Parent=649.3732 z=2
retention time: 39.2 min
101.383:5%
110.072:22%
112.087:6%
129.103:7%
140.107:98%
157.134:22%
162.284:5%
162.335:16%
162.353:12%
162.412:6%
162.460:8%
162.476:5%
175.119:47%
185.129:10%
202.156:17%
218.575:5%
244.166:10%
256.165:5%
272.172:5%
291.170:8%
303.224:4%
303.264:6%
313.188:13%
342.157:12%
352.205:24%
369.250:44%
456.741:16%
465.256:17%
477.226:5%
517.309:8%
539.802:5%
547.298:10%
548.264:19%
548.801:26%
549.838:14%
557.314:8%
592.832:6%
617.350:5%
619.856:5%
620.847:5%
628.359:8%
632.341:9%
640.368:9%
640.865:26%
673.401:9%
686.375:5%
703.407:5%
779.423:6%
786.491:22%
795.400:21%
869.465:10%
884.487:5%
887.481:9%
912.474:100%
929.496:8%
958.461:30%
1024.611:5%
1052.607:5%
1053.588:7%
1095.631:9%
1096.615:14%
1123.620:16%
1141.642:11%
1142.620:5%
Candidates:
  LAK[Propionyl]PERGK[Propionyl]MR (90%)
Modifications: propionylation on K3 and propionylation on K8
Monoisotopic mass: 1296.7336 Da
Matched intensity: 45%
Bonds covered: 6 of 9
Organism: Homo sapiens
Neutral mass: 1296.732 Da
Stretches of unproven order: P4-E5, G7-M9
Ion assignments: {"112.09": "imm. R-NH3", "157.13": "a2", "175.12": "y1", "185.13": "b2", "256.17": "internal AK[Propionyl]", "352.21": "y5(2+)", "369.25": "b3", "456.74": "y7-NH3(2+)", "465.26": "y7(2+)", "547.30": "y4", "548.80": "y8-NH3(2+)", "557.31": "y8(2+)", "592.83": "y9(2+)", "640.37": "p-H2O(2+)", "640.87": "p-NH3(2+)", "686.38": "y5-NH3", "703.41": "y5", "912.47": "y7-NH3", "929.50": "y7", "1095.63": "a9", "1123.62": "b9"}

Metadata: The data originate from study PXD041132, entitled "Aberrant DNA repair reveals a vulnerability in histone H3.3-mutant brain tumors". Source organism: Homo sapiens. Sample conditions: strain: U2OS; material: cells (histone gel bands from total extract). Protease: trypsin. Fragmentation was carried out by HCD, with Q Exactive HF as the instrument.